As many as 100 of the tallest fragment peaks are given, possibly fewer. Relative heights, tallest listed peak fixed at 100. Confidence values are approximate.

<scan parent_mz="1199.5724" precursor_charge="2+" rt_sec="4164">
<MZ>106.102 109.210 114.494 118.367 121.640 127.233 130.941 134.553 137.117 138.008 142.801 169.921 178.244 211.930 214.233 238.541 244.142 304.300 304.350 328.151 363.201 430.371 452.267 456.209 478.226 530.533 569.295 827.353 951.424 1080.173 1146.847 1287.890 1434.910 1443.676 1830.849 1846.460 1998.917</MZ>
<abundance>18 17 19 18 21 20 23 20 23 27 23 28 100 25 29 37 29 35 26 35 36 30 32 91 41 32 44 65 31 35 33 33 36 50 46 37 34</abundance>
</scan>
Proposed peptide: (+42.01)-VADQISDALLDQFLAYDDTSR
Posterior probability: 40%
Lower-ranked matches: something unlisted (60%)
Neutral mass: 2397.130 Da
Annotation:
363.201  y3
478.226  y4
827.353  y7
1443.676  y12
328.151  b3
456.209  b4
569.295  b5
244.142  y2-H2O

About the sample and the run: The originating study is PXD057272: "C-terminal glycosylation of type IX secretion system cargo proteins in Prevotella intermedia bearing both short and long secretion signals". Sample organism: Prevotella intermedia ATCC 25611 = DSM 20706. Experimental condition: strain: ATCC 25611; medium: brain-heart infusion and tryptic soy broth with hemin, vitamin K and cysteine; time: 24 h growth. The peptides result from digestion with trypsin. Spectra were acquired on Orbitrap Fusion Lumos.